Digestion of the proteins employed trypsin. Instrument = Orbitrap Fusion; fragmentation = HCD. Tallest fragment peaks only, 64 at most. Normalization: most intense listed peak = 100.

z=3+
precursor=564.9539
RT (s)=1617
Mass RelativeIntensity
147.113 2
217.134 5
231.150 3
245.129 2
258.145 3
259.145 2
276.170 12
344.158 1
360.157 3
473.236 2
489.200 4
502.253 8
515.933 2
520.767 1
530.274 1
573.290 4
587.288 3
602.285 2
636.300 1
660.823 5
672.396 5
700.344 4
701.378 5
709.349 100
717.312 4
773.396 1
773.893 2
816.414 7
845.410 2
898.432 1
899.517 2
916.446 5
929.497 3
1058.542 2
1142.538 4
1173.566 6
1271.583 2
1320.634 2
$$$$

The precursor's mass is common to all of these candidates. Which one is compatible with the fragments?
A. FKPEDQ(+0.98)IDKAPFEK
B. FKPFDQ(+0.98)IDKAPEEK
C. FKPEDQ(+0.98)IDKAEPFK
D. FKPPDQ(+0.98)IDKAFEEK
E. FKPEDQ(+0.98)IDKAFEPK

Answer: B
Matched fragment ions of the b and y series: 8 for A, 14 for B, 9 for C, 6 for D and 8 for E.

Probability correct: 98%
Fragment matches:
- y1, 147.113
- PF-CO internal, 217.134
- PF internal, 245.129
- y2-H2O, 258.145
- b2-NH3, 259.145
- b2, 276.170
- PFD internal, 360.157
- y12+++, 473.236
- PFDQ(+0.98) internal, 489.200
- y4, 502.253
- y13+++, 515.933
- y9-H2O++, 520.767
- y5, 573.290
- y10++, 587.288
- PFDQ(+0.98)I internal, 602.285
- y11++, 660.823
- b12-H2O++, 700.344
- y6, 701.378
- b12++, 709.349
- PFDQ(+0.98)ID internal, 717.312
- y13++, 773.396
- y13++ isotope, 773.893
- y7, 816.414
- y8, 929.497
- y9, 1058.542
- y10, 1173.566
- y11, 1320.634